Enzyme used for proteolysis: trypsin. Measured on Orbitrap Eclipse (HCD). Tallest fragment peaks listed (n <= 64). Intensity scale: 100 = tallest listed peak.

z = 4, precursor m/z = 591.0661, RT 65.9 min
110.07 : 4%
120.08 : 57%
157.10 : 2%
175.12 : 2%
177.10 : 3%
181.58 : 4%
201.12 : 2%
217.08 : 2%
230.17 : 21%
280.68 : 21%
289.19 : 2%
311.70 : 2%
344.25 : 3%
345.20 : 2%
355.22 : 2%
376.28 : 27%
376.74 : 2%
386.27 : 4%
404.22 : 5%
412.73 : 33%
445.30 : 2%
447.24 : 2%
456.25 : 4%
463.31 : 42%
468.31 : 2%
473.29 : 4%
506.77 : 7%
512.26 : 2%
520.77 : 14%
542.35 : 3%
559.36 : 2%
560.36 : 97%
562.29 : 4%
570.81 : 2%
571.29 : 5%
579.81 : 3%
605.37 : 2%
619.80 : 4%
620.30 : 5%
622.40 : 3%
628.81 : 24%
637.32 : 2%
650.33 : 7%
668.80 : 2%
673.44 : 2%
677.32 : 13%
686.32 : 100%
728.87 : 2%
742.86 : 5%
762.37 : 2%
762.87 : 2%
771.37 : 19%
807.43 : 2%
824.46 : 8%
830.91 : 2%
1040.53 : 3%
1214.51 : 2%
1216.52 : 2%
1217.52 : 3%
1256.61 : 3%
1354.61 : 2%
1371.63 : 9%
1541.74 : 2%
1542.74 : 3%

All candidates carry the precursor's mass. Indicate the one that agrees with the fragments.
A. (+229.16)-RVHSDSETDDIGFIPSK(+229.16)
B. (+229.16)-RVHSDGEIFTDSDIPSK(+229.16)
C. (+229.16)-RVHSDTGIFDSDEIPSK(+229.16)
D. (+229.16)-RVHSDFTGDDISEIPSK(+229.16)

Pick A, (+229.16)-RVHSDSETDDIGFIPSK(+229.16). Series b and y, matched ions: 22 for A, 11 for B, 11 for C and 11 for D.

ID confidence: confident, 99%
Matched peaks: imm(H) 110.07, imm(F) 120.08, int(SE) 217.08, intact tag 230.17, y3^2 280.68, b3^2 311.70, b4^2 355.22, y1 376.28, b1 386.27, b5-17^2 404.22, b5^2 412.73, y2-18 445.30, b6-18^2 447.24, b6^2 456.25, y2 463.31, b2-17 468.31, b7-17^2 512.26, b7^2 520.77, y3-18 542.35, y3 560.36, b8-18^2 562.29, b8^2 571.29, b3-17 605.37, b9-18^2 619.80, b9-17^2 620.30, b3 622.40, b9^2 628.81, y4 673.44, b10-18^2 677.32, b10^2 686.32, b11^2 742.86, b12-18^2 762.37, b12-17^2 762.87, b12^2 771.37, b5-17 807.43, b5 824.46, b7 1040.53, b9 1256.61, b10-17 1354.61, b10 1371.63, b12 1541.74, b12 iso1 1542.74